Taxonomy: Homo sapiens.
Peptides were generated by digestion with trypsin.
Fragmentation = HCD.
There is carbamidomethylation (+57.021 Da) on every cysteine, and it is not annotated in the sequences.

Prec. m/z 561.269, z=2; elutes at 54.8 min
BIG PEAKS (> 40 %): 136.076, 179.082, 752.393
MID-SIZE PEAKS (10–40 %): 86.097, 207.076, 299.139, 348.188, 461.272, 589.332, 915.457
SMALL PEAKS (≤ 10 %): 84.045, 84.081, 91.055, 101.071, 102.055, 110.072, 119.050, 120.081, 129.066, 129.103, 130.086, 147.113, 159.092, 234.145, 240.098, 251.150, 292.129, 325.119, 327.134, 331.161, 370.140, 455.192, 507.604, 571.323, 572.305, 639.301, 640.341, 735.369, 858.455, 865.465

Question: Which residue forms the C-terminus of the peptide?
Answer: K (lysine).

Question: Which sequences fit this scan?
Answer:
1. [+43.0058]-YYYQLNSK | 0.99

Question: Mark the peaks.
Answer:
mz,ion
147.113,y1
234.145,y2
348.188,y3
461.272,y4
589.332,y5
752.393,y6
915.457,y7
207.076,b1
370.140,b2
129.103,y1-18
130.086,y1-17
331.161,y3-17
571.323,y5-18
572.305,y5-17
735.369,y6-17
179.082,a1
292.129,internal YQ
299.139,internal YY-28
327.134,internal YY
455.192,internal YYQ
84.045,immonium Q-17
84.081,immonium K-17
86.097,immonium L/I
101.071,immonium Q
136.076,immonium Y